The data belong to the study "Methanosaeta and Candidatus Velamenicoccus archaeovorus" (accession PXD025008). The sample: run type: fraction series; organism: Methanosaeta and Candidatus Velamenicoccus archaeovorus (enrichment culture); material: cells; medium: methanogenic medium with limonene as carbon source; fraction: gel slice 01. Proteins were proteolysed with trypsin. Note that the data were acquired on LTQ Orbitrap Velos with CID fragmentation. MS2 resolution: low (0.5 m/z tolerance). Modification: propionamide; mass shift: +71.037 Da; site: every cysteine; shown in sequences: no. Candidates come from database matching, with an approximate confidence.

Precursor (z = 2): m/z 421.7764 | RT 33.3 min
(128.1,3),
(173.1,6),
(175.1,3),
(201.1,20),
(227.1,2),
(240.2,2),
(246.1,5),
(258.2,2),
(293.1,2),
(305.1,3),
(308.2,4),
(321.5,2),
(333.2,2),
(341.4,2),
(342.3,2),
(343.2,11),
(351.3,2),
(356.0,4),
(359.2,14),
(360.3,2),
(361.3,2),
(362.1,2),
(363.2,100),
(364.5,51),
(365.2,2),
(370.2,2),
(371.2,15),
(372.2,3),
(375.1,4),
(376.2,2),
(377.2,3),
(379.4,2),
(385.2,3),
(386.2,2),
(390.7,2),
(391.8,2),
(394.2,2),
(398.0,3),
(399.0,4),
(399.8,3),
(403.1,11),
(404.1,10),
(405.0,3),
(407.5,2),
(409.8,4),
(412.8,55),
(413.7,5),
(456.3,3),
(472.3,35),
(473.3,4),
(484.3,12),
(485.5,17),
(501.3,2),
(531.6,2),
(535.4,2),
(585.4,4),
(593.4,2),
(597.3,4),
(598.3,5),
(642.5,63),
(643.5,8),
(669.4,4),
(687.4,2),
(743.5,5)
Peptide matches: {"VTGILIAR": "99%"}
Modifications: none
Monoisotopic mass: 841.5385 Da
Intensity explained: 48%
Bond coverage: 7 of 7
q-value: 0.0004
Measured neutral mass: 841.538 Da
Stretches of unproven order: none
Peak assignments: a2 at 173.1, y1 at 175.1, b2 at 201.1, y2 at 246.1, a4 at 343.2, y3 at 359.2, y3 iso1 at 360.3, b4 at 371.2, p-H2O++ at 412.8, a5 at 456.3, y4 at 472.3, y4 iso1 at 473.3, b5 at 484.3, y5 at 585.4, b6 at 597.3, y6 at 642.5, y6 iso1 at 643.5, y7 at 743.5